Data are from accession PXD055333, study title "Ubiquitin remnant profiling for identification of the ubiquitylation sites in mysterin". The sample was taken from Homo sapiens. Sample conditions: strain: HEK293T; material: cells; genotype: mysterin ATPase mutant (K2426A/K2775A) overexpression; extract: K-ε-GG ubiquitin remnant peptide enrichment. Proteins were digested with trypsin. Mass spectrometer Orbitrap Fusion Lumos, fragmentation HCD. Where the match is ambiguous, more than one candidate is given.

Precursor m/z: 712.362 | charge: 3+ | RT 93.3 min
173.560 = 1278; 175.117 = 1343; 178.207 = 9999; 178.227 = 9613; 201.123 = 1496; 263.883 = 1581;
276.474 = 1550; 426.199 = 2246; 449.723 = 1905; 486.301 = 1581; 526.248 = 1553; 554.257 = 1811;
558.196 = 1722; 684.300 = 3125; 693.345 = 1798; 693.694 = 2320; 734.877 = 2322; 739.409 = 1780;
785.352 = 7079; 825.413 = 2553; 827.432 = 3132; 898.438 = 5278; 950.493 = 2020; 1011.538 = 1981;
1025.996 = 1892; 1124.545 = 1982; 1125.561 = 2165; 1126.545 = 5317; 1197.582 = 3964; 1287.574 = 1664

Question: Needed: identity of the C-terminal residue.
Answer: That is arginine (R).

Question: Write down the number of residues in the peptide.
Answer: Number of residues: 18.

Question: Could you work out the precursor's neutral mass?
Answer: Subtract 1.00728 from the m/z and multiply the result by 3: 2134.064 Da.

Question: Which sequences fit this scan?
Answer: [Gln->pyro-Glu]-QEK[GG]ALSAIADLLTNEHER [0.99]

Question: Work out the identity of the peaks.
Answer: 175.117 = y1; 684.300 = y5; 785.352 = y6; 898.438 = y7; 449.723 = y7^2; 1011.538 = y8; 1126.545 = y9; 1197.582 = y10; 734.877 = y13^2; 554.257 = b4; 825.413 = b7; 1124.545 = b10; 201.123 = internal-LS

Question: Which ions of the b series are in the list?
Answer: b4, b7 and b10.

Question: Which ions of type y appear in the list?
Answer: y1, y5, y6, y7, y8, y9, y10 and y13.

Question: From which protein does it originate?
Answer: Catenin delta-1 (CTNND1, O60716), residues 708 to 725.

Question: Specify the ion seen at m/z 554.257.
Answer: Peak m/z 554.257 -> b4: the first 4 residues (QEKA), charge 1+.